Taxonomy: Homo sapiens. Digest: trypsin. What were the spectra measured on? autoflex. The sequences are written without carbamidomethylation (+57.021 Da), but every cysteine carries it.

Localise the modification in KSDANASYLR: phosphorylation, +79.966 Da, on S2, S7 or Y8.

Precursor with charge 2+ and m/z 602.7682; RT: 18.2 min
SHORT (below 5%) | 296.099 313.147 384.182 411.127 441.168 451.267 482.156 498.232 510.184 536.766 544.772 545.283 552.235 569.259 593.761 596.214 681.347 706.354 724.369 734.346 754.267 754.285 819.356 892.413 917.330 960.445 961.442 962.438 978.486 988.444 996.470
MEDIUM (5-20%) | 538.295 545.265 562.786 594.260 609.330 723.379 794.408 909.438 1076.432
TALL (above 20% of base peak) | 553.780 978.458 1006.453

There is a fit between y6 at 723.379, y7 at 794.408 and y8 at 909.438 and S2, and none between y6 at 723.379, y7 at 794.408 and y8 at 909.438 and S7. The site that agrees with y6 at 723.379, y7 at 794.408 and y8 at 909.438 is S2 and not Y8. The position is S2, as in KS(ph)DANASYLR.

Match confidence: very strong
Assignments: 451.267 [y3 +YLR], 538.295 [y4 +S], 609.330 [y5 +A], 723.379 [y6 +N], 794.408 [y7 +A], 909.438 [y8 +D], 1076.432 [y9 +S(ph)], 296.099 [b2 +KS(ph)], 411.127 [b3 +D], 482.156 [b4 +A], 596.214 [b5 +N], 754.285 [b7 +AS], 917.330 [b8 +Y], 706.354 [y6-NH3], 892.413 [y8-NH3], 978.458 [y9-H3PO4], 313.147 [b3-H3PO4], 384.182 [b4-H3PO4], 498.232 [b5-H3PO4], 569.259 [b6-H3PO4], 819.356 [b8-H3PO4], 553.780 [precursor-H3PO4 2+], 593.761 [precursor-H2O 2+], 594.260 [precursor-NH3 2+]